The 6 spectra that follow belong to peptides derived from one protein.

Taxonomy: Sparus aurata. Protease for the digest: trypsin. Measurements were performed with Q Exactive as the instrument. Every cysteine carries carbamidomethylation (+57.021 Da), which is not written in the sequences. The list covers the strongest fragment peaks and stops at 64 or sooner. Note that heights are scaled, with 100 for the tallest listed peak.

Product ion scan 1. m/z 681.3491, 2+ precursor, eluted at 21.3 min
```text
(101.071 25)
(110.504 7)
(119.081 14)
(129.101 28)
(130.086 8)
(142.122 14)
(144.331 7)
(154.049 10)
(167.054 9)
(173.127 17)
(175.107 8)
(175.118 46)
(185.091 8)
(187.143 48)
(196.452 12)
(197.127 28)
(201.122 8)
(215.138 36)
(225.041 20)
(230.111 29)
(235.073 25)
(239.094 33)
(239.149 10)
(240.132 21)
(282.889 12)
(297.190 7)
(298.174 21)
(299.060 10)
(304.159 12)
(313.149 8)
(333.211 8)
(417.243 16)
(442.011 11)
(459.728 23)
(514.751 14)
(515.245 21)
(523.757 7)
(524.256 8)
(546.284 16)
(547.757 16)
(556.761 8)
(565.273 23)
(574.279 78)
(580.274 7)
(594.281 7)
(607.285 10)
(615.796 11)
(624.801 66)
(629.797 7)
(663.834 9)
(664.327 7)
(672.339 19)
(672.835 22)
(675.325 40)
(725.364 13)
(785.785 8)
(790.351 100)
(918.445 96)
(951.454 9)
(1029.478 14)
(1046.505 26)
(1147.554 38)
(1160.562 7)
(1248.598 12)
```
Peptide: ITTQKDEEIER
Confidence: 0.99
Identified fragments: imm Q at 101.071; y1 at 175.118; a2 at 187.143; b2-H2O at 197.127; b2 at 215.138; internal TQ at 230.111; b3-H2O at 298.174; y2 at 304.159; y3 at 417.243; y7²⁺ at 459.728; y8-H2O²⁺ at 514.751; y8-NH3²⁺ at 515.245; y8²⁺ at 523.757; y8²⁺+i at 524.256; y4 at 546.284; y9-H2O²⁺ at 565.273; y9²⁺ at 574.279; y10-H2O²⁺ at 615.796; y10²⁺ at 624.801; precursor-H2O²⁺ at 672.339; precursor-NH3²⁺ at 672.835; y5 at 675.325; y6 at 790.351; y7 at 918.445; y8-NH3 at 1029.478; y8 at 1046.505; y9 at 1147.554; y10 at 1248.598

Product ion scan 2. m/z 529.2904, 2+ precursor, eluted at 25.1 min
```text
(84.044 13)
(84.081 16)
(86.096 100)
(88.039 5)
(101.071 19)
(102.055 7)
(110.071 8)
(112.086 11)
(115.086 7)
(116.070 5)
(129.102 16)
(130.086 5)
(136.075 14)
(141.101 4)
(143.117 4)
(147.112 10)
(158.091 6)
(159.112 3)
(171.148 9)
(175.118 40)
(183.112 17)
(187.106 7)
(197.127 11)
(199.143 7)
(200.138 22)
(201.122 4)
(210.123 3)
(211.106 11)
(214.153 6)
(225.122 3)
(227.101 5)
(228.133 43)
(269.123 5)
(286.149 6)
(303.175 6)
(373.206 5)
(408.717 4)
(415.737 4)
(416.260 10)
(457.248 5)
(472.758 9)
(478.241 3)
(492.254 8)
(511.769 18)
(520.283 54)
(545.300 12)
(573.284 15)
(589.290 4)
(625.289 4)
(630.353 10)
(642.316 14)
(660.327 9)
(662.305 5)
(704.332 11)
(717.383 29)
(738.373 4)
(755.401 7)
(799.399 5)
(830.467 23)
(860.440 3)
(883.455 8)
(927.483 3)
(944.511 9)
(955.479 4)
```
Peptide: QLRDEIQR
Confidence: 0.99
Identified fragments: imm E-H2O at 84.044; imm L/I at 86.096; imm D at 88.039; a1 at 101.071; imm E at 102.055; imm R-NH3 at 112.086; y1-NH3 at 158.091; y1 at 175.118; a2 at 214.153; b2-NH3 at 225.122; y2-NH3 at 286.149; y2 at 303.175; y6²⁺ at 408.717; y3 at 416.260; precursor-H2O²⁺ at 520.283; y4 at 545.300; b5-NH3 at 625.289; b5 at 642.316; y5 at 660.327; b6-NH3 at 738.373; b6 at 755.401; y6-NH3 at 799.399; b7 at 883.455

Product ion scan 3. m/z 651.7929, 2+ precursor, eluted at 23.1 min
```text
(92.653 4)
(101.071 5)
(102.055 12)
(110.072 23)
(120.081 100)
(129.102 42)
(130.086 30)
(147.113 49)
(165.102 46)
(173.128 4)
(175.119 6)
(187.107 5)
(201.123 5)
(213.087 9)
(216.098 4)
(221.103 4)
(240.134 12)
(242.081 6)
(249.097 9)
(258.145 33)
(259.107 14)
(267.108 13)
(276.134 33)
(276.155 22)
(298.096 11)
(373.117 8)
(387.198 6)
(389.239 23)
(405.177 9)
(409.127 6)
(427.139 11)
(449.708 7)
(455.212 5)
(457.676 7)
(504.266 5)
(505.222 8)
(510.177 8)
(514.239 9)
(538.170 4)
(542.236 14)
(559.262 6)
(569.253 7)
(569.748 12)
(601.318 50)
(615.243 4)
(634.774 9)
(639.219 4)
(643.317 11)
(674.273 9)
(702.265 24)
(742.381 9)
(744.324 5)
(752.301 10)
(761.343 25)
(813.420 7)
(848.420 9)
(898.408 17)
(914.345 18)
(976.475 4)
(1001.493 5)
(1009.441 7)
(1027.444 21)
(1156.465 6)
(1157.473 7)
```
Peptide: FQEHCPDIEK
Confidence: 0.99
Identified fragments: imm Q at 101.071; imm E at 102.055; imm H at 110.072; imm F at 120.081; y1-H2O at 129.102; y1-NH3 at 130.086; y1 at 147.113; internal PD at 213.087; internal EH-H2O at 249.097; y2-H2O at 258.145; b2-NH3 at 259.107; internal EH at 267.108; b2 at 276.134; y2 at 276.155; internal HC at 298.096; internal CPD at 373.117; y3 at 389.239; b3 at 405.177; internal EHC-H2O at 409.127; internal EHC at 427.139; y7²⁺ at 449.708; internal PDIE at 455.212; b7²⁺ at 457.676; y4 at 504.266; internal HCPD at 510.177; a4 at 514.239; b4 at 542.236; y9-H2O²⁺ at 569.253; y9-NH3²⁺ at 569.748; y5 at 601.318; a5 at 674.273; b5 at 702.265; y6-NH3 at 744.324; y6 at 761.343; y7 at 898.408; b7 at 914.345; y8-H2O at 1009.441; b9 at 1156.465; b9+i at 1157.473

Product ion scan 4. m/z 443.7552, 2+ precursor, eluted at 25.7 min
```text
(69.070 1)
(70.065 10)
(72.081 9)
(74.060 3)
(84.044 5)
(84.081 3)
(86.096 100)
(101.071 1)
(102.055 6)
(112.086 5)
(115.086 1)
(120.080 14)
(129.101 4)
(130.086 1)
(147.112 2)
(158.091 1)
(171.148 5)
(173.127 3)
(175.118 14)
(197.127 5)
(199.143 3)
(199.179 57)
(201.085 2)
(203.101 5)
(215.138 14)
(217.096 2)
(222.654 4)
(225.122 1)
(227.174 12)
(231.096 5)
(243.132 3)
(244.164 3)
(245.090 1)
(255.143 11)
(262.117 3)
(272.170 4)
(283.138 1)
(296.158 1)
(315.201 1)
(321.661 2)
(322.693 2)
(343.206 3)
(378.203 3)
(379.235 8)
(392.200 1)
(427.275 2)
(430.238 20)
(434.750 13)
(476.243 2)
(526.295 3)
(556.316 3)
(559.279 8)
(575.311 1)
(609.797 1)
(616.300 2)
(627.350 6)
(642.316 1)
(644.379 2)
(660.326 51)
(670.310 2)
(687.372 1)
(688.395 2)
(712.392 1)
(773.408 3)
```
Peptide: LITESAPR
Confidence: 0.99
Identified fragments: imm P at 70.065; imm T at 74.060; imm E-H2O at 84.044; imm L/I at 86.096; imm E at 102.055; imm R-NH3 at 112.086; y1-NH3 at 158.091; y1 at 175.118; internal IT-H2O at 197.127; a2 at 199.179; internal TE-CO at 203.101; internal IT at 215.138; b2 at 227.174; internal TE at 231.096; y2-NH3 at 255.143; y2 at 272.170; y6-H2O²⁺ at 321.661; y3 at 343.206; y7-H2O²⁺ at 378.203; y4 at 430.238; y5 at 559.279; y6-H2O at 642.316; y6 at 660.326; y7 at 773.408

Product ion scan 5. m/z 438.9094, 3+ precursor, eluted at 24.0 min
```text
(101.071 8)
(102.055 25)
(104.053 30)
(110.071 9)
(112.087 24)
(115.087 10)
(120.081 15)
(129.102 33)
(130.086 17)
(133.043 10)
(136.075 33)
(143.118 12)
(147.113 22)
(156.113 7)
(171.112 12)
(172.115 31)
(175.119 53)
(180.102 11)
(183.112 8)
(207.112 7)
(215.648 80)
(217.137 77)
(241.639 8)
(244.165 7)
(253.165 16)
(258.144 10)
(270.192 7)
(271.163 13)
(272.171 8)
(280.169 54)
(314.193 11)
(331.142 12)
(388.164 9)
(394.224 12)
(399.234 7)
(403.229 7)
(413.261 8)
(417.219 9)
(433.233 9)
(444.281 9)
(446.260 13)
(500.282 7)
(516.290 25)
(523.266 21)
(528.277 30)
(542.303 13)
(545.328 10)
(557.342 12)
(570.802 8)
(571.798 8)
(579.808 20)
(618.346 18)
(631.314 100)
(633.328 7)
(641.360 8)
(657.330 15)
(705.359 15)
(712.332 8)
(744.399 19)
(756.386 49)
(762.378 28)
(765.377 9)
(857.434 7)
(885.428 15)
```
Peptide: LREELDEVRR
Confidence: 0.99
Identified fragments: imm E at 102.055; imm R-NH3 at 112.087; y1 at 175.119; y3²⁺ at 215.648; b2-NH3 at 253.165; b2 at 270.192; y4-H2O²⁺ at 271.163; y4²⁺ at 280.169; y2-NH3 at 314.193; y6²⁺ at 394.224; b3 at 399.234; y3-NH3 at 413.261; precursor-NH3³⁺ at 433.233; a4 at 500.282; y8²⁺ at 523.266; b4 at 528.277; y4-NH3 at 542.303; b9²⁺ at 570.802; b5 at 641.360; y5-NH3 at 657.330; b6 at 756.386; a7 at 857.434; b7 at 885.428
Likely co-fragmented peptide: LGCVAVEK [z=2] - y1 at 147.113; b2 at 171.112; b3 at 331.142; y4 at 446.260; y5 at 545.328; y6 at 705.359; y7 at 762.378

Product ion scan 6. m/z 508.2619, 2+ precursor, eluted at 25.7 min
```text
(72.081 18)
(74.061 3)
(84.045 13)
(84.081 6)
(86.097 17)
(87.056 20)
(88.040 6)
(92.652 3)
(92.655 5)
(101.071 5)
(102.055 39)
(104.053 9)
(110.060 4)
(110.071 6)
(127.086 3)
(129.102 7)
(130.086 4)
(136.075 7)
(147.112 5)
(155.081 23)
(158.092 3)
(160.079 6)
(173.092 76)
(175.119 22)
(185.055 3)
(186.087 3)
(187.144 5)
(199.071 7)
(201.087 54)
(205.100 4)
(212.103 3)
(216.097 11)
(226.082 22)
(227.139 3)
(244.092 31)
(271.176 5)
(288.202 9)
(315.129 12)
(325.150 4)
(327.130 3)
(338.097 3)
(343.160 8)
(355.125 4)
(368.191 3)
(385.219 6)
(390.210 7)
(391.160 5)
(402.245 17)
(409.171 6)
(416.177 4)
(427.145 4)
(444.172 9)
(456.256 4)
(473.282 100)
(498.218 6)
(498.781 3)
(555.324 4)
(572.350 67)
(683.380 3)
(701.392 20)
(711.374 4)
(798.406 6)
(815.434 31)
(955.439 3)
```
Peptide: AENEVANLR
Confidence: 0.99
Identified fragments: imm V at 72.081; imm E-H2O at 84.045; imm L/I at 86.097; imm N at 87.056; imm E at 102.055; y1-NH3 at 158.092; a2 at 173.092; y1 at 175.119; internal AN at 186.087; b2 at 201.087; internal EN-CO at 216.097; internal EN-H2O at 226.082; internal EN at 244.092; y2-NH3 at 271.176; y2 at 288.202; b3 at 315.129; internal NEV-H2O at 325.150; internal NEV at 343.160; y3-NH3 at 385.219; y3 at 402.245; a4 at 416.177; b4-NH3 at 427.145; b4 at 444.172; y4-NH3 at 456.256; y4 at 473.282; y5-NH3 at 555.324; y5 at 572.350; y6-H2O at 683.380; y6 at 701.392; y7-NH3 at 798.406; y7 at 815.434

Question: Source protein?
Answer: Periplakin (PPL, A0A671V0I1).